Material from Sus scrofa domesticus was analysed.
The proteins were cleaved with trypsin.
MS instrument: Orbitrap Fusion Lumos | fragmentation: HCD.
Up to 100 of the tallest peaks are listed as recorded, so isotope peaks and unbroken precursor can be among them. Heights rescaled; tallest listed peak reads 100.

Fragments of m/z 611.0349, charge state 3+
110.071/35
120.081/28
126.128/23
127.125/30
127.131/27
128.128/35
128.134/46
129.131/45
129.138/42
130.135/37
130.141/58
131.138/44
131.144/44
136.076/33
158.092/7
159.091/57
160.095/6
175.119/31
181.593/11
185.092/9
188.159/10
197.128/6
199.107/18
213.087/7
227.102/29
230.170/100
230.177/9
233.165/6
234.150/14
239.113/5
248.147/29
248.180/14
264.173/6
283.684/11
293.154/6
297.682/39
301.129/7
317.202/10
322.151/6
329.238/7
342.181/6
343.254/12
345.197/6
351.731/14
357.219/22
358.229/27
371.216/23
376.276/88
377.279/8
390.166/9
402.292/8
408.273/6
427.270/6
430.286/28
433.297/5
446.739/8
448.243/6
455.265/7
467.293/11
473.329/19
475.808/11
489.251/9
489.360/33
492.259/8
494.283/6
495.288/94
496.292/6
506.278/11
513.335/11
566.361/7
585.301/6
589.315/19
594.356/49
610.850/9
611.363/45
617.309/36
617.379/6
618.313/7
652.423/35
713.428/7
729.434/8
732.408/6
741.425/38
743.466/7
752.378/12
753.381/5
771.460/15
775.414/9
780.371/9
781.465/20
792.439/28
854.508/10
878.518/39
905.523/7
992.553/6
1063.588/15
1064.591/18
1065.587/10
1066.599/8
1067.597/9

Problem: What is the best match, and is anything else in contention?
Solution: (+229.16)-QHVFLVPEYLK(+229.16) (prob. 0.99)

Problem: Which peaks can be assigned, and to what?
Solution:
110.071 Imm-H
120.081 Imm-F
126.128 reporter
127.125 reporter
127.131 reporter
128.128 reporter
128.134 reporter
129.131 reporter
129.138 reporter
130.135 reporter
130.141 reporter
131.138 reporter
131.144 reporter
136.076 Imm-Y
197.128 int. VP
199.107 int. PE-CO
227.102 int. PE
230.170 cleaved tag
248.147 b2^2
297.682 b3^2
358.229 b1
371.216 b4^2
376.276 y1
377.279 y1+i
390.166 int. PEY
467.293 a2
489.360 y2
495.288 b2
496.292 b2+i
566.361 a3
594.356 b3
652.423 y3
713.428 a4
741.425 b4
781.465 y4
854.508 b5
878.518 y5

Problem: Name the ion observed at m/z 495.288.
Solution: m/z 495.288 is identified as b2, representing the first 2 residues (QH), charge 1+.

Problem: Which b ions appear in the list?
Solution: b1, b2, b3, b4 and b5.

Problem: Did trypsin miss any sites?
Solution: Missed cleavages: none.

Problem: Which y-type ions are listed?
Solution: y1, y2, y3, y4 and y5.